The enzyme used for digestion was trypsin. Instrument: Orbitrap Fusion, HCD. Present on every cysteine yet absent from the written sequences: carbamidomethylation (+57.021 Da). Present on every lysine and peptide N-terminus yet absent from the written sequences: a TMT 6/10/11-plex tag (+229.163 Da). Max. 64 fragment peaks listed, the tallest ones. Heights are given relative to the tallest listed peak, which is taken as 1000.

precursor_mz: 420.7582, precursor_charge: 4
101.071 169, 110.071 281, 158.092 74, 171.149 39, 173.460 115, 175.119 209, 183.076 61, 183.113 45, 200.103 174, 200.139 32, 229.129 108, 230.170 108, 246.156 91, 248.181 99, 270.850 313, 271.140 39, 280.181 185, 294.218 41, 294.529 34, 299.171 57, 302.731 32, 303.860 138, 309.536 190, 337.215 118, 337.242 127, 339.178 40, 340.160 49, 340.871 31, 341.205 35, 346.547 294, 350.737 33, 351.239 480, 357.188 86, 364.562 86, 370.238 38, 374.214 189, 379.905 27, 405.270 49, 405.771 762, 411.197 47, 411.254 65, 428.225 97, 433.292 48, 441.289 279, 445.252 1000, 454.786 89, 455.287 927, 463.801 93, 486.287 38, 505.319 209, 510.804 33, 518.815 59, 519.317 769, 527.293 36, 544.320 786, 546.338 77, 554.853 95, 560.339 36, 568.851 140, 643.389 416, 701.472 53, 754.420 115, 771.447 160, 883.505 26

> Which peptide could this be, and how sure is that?
KNHAQVVAQAR 0.99

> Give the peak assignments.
[(101.071, "Q immonium"), (110.071, "H immonium"), (158.092, "y(1)-17"), (175.119, "y(1)"), (200.103, "internal AQ"), (229.129, "y(2)-17"), (230.170, "intact tag"), (246.156, "y(2)"), (271.140, "internal AQA"), (280.181, "b(3)(3+)"), (294.218, "b(1)(2+)"), (299.171, "internal AQV"), (303.860, "b(4)(3+)"), (346.547, "b(5)(3+)"), (351.239, "b(2)(2+)"), (357.188, "y(3)-17"), (374.214, "y(3)"), (411.254, "b(3)-17(2+)"), (428.225, "y(4)-17"), (445.252, "y(4)"), (455.287, "b(4)(2+)"), (510.804, "b(5)-17(2+)"), (519.317, "b(5)(2+)"), (527.293, "y(5)-17"), (544.320, "y(5)"), (560.339, "b(6)-17(2+)"), (568.851, "b(6)(2+)"), (643.389, "y(6)"), (701.472, "b(2)"), (754.420, "y(7)-17"), (771.447, "y(7)")]

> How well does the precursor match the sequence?
Theory gives m/z 420.7572; the error is then +2.4 ppm.

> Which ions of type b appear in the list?
b1, b2, b3, b4, b5 and b6.

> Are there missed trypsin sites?
1 left uncut: after K1.

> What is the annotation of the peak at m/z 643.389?
The peak at m/z 643.389 is the ion y(6), which here means the last 6 residues (VVAQAR), charge 1+.